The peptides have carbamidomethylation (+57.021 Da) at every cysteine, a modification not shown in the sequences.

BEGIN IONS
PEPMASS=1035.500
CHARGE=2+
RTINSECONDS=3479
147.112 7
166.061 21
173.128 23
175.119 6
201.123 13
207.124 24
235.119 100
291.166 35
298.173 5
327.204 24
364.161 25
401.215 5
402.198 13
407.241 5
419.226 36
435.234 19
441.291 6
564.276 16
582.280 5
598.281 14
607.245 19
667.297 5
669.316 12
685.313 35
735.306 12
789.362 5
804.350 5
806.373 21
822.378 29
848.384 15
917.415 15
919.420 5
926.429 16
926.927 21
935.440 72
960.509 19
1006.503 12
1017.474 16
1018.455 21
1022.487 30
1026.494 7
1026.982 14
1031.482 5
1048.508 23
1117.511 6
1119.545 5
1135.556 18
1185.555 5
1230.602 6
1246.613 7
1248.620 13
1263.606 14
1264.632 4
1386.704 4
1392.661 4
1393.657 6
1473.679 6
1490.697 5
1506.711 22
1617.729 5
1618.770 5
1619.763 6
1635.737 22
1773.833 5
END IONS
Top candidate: SLPHENEQLSLH(ox)SYQGSK [low, 40%]
Measured neutral mass: 2068.985 Da
What each peak is:
147.112 y1
173.128 a2
201.123 b2
207.124 int PH-CO
235.119 int PH
291.166 y3
298.173 b3
364.161 int PHE
401.215 y4-H2O
402.198 y4-NH3
407.241 a4
419.226 y4
435.234 b4
564.276 b5
582.280 y5
607.245 int PHENE
669.316 y6
735.306 int PHENEQ
789.362 b7-H2O
804.350 y7-H2O
822.378 y7
917.415 b8-H2O
926.429 y16-H2O++
926.927 y16-NH3++
935.440 b8
1022.487 y9
1026.494 precursor-H2O++
1026.982 precursor-NH3++
1031.482 b9-NH3
1048.508 b9
1117.511 b10-H2O
1135.556 b10
1230.602 b11-H2O
1246.613 y11-NH3
1248.620 b11
1392.661 y12
1393.657 y12 13C
1506.711 y13
1617.729 y14-H2O
1635.737 y14

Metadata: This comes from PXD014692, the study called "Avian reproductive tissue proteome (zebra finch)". Species of origin: Taeniopygia guttata. The study characterises the germline-restricted chromosome (GRC) of the zebra finch and tests whether GRC-linked gene paralogs are translated. Testes from seven males and ovaries from two females were analysed by gel-fractionated shotgun proteomics, searching for peptides specific to GRC-linked versus autosomal paralogs. Sample details: run type: fraction series; extract: RIPA buffer protein extract, SDS-PAGE in-gel tryptic digest. Proteins were proteolysed with trypsin. Mass spectrometer Q Exactive, fragmentation HCD.